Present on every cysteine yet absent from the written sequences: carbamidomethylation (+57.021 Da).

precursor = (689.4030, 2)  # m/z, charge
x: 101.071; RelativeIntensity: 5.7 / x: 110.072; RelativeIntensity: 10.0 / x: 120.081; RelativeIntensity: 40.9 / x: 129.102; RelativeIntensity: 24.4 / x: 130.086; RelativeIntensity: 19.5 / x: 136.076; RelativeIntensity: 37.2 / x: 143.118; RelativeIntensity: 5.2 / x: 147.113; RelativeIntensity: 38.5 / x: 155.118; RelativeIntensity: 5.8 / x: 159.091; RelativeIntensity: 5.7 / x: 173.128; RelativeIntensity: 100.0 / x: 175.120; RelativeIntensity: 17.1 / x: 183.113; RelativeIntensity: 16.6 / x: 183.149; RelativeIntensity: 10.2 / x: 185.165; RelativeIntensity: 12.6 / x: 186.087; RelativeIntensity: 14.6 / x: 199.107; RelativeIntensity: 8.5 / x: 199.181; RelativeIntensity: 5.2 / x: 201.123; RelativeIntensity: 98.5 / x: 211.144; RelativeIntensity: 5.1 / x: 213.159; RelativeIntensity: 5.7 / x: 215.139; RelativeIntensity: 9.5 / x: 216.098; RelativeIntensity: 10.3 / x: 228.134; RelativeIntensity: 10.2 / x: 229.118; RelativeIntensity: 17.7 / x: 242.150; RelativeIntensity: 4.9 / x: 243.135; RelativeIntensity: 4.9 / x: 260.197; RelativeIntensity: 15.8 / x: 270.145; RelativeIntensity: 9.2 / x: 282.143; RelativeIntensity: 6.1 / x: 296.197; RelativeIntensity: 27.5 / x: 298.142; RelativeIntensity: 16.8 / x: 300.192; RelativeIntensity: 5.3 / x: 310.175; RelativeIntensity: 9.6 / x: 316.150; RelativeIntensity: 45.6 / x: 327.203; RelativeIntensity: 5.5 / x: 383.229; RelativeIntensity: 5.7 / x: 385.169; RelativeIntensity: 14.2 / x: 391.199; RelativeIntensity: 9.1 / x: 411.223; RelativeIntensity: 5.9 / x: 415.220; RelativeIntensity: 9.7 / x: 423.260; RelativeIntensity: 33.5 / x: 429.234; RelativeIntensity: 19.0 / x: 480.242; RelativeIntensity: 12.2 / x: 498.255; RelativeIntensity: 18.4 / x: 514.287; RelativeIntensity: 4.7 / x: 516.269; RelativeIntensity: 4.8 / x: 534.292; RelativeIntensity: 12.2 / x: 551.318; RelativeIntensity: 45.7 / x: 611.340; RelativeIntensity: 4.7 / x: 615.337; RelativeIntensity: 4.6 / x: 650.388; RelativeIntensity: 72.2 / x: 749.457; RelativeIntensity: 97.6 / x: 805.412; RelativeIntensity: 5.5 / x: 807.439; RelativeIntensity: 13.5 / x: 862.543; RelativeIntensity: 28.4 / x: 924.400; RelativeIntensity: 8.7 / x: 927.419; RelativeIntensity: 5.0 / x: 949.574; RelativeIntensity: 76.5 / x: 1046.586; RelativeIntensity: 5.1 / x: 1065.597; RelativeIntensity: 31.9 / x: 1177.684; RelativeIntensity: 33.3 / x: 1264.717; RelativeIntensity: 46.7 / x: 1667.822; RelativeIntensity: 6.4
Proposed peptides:
  LSLDSLVVQYLK (prob. 99%)
Modified residues: none; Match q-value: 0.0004; Order taken from the database: L3-D4
Fragment assignments: a2 at 173.128, b2 at 201.123, y6 at 749.457, y8 at 949.574, y5 at 650.388, y11 at 1264.717, y4 at 551.318, int(SLD) at 316.150, y1 at 147.113, immonium Y at 136.076, y3 at 423.260, y10 at 1177.684, y7 at 862.543, b3-H2O at 296.197, y1-H2O at 129.102, y1-NH3 at 130.086, b4 at 429.234, b5-H2O at 498.255, int(LD) at 229.118, int(SLD-H2O) at 298.142, b2-H2O at 183.113, y2 at 260.197, int(LV-CO) at 185.165, y4-NH3 at 534.292, int(VQ) at 228.134, int(DSLV) at 415.220, int(VQY) at 391.199, b4-H2O at 411.223, int(LV) at 213.159, immonium Q at 101.071, int(VVQ) at 327.203, int(SLV) at 300.192, y9-H2O at 1046.586, b5 at 516.269, b6-H2O at 611.340

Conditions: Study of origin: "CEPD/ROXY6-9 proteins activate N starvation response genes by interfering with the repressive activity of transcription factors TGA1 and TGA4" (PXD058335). Organism(s): Arabidopsis thaliana. Sample details: strain: Col-0; material: root; treatment: biotin 150 µM, 1 h; extract: streptavidin pull-down of biotinylated proteins. The proteins underwent trypsin digestion. MS used: Q Exactive HF. The peak lists were processed by MaxQuant, which moves fragments of known charge to their 1+ m/z.